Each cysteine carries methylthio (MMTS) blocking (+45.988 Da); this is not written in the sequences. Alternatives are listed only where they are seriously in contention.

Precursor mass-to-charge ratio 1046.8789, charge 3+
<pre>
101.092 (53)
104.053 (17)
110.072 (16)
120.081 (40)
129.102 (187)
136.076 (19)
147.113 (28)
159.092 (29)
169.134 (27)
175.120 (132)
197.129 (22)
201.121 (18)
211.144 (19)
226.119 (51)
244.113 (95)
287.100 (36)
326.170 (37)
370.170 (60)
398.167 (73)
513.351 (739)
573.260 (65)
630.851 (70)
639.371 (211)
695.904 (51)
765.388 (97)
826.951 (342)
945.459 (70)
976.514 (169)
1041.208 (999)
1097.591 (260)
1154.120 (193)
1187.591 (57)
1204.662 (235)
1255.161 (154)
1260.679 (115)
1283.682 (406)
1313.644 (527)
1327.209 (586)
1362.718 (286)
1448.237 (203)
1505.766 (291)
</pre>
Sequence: KDGNASGTTLLEALDCILPPTRPTDKPLR
Probability: 98%
Also possible: none found
Formula: C134H228N38O44S2
Monoisotopic mass: 3137.6213 Da
Mass error: -2.0 ppm
Share of listed intensity explained: 88%
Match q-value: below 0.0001
Fragment matches: precursor-NH3+++ (1041.208), y4 (513.351), y24++ (1327.209), b25++ (1313.644), y23++ (1283.682), y14++ (826.951), y28++ (1505.766), y25++ (1362.718), y19++ (1097.591), y21++ (1204.662), y11++ (639.371), y27++ (1448.237), y20++ (1154.120), y17++ (976.514), y22++ (1255.161), y1 (175.120), b4-NH3 (398.167), y11-NH3++ (630.851), b10 (945.459), b6 (573.260), b12 (1187.591), b2-H2O (226.119), y12++ (695.904), int DGN (287.100), int LP (211.144)

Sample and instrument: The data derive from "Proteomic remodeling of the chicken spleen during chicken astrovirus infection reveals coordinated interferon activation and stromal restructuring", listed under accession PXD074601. Origin (species): Gallus gallus. Recorded for this sample: strain: specific-pathogen-free White Leghorn; material: spleen; time: 4 days post-infection. The peptides result from digestion with trypsin. The experiment used Q Exactive as its mass spectrometer.